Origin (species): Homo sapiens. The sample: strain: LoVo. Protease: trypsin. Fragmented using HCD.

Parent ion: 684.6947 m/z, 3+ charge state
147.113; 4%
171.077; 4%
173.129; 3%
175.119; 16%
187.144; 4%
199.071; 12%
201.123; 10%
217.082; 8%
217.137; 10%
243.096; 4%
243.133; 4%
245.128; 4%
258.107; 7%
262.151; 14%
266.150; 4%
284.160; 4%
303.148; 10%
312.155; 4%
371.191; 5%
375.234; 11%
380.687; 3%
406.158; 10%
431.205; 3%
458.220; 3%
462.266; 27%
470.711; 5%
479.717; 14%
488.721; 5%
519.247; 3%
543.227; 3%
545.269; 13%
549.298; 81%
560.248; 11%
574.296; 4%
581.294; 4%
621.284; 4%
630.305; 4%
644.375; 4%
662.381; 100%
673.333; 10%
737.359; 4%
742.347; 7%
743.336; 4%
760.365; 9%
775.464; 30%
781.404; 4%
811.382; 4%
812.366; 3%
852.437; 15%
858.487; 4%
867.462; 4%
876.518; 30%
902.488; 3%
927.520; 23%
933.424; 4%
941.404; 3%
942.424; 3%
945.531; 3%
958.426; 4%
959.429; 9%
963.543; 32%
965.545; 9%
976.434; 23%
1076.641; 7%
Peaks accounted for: 175.119 [y1], 262.151 [y2], 375.234 [y3], 462.266 [y4], 549.298 [y5], 662.381 [y6], 775.464 [y7], 876.518 [y8], 963.543 [y9], 1076.641 [y10], 303.148 [b2], 431.205 [b3], 560.248 [b4], 673.333 [b5], 760.365 [b6], 380.687 [b6^2], 976.434 [b8], 488.721 [b8^2], 545.269 [b9^2], 245.128 [y2-NH3], 266.150 [y5-H2O^2], 644.375 [y6-H2O], 945.531 [y9-H2O], 543.227 [b4-NH3], 742.347 [b6-H2O], 743.336 [b6-NH3], 958.426 [b8-H2O], 479.717 [b8-H2O^2], 630.305 [b11-H2O^2], 173.129 [internal-LS-CO], 199.071 [internal-SE-H2O], 201.123 [internal-LS], 217.082 [internal-SE], 243.133 [internal-EL], 258.107 [internal-QE], 371.191 [internal-QEL], 458.220 [internal-QELS]
Peptide: [Carbamyl]-MKQELSSELSTLLSSLSR
Match probability: 0.99
Alternative assignments: none close
Formula: C85H150N24O32S; Calculated monoisotopic mass: 2051.0569 Da; Precursor error: +2.6 ppm; Bonds covered: 15 of 17; Protein match: Nucleoporin NUP188 (NUP188, Q5SRE5); Location: 1683-1700; Organism: Homo sapiens; Residues whose order the peaks leave open: M1-K2, S7-E8